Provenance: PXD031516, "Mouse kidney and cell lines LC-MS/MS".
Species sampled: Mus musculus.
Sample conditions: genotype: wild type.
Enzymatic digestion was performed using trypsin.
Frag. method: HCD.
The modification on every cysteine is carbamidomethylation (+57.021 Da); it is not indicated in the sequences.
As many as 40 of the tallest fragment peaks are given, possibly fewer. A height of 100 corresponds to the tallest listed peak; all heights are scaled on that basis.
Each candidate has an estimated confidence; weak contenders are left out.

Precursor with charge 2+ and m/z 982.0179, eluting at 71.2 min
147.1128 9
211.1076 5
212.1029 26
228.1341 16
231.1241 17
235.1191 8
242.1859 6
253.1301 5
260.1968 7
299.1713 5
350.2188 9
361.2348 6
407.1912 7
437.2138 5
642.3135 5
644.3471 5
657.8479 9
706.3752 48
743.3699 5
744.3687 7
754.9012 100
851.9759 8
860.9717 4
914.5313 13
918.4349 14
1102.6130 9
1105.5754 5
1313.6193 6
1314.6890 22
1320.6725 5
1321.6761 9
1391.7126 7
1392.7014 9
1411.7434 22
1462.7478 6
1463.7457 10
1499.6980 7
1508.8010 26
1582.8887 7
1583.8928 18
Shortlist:
  AATPNPPPDSTPVNSASVLK [strong]
Theoretical neutral mass: 1962.0058 Da | Bond coverage: 7 of 19 | Protein: Actin filament-associated protein 1-like 2 (Afap1l2, Q5DTU0) | Residues: 779-798 | Neutral mass: 1962.021 Da
Assignments:
y1	147.1128
internal PN	212.1029
y2-H2O	242.1859
y2	260.1968
internal PPPD	407.1912
b5-H2O	437.2138
y13^2	657.8479
y14^2	706.3752
y15^2	754.9012
y9	914.5313
y11	1102.6130
y13	1314.6890
y14	1411.7434
y15	1508.8010